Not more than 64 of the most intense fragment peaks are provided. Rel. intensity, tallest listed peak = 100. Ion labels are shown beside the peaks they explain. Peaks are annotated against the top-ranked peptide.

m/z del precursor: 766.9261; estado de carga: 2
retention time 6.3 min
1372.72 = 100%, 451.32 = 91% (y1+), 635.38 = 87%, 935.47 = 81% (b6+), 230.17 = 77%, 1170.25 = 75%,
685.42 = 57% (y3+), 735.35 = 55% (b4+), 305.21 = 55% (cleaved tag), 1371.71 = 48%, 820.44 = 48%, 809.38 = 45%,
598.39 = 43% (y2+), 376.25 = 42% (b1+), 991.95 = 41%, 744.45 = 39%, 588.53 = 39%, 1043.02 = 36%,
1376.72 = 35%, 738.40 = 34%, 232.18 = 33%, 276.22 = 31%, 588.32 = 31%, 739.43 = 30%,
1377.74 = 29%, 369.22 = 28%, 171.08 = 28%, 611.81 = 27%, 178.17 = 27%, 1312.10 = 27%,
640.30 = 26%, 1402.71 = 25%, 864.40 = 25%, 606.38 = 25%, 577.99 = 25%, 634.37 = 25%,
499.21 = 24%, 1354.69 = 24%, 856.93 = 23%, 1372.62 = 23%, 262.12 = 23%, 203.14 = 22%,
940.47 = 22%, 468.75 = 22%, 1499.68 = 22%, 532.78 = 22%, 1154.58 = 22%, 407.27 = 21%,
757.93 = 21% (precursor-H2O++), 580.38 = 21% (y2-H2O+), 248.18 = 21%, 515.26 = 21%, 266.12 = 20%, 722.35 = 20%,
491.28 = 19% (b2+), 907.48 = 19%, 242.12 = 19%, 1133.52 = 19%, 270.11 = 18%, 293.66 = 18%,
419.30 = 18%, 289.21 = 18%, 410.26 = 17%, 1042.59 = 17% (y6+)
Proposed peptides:
1) [TMTpro]-ADDELSFK[TMTpro] (confidence 0.99)
Mods: a TMTpro tag on the N-terminus and a TMTpro tag on K8 | Molecular formula: C56[13C]14H111N11[15N]4O22 | Calculated mass: 1531.8379 Da | Error: -0.2 ppm | Intensity explained: 23% | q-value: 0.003 | Protein: Growth factor receptor-bound protein 2 (GRB2, P62993) | Location: 13-20 | Protein's organism: Homo sapiens | Measured neutral mass: 1531.838 Da

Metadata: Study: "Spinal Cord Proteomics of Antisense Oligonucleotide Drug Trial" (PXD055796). Source species: Homo sapiens. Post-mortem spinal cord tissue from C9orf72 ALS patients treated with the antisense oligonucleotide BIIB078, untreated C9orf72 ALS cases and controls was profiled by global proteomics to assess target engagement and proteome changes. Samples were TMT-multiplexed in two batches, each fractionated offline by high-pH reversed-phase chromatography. Conditions of this sample: run type: fraction series; material: spinal cord tissue; extract: high-pH reversed-phase peptide fraction; fraction: 60. Digested with trypsin. Peptides were fragmented with HCD and the spectra were recorded on Orbitrap Astral.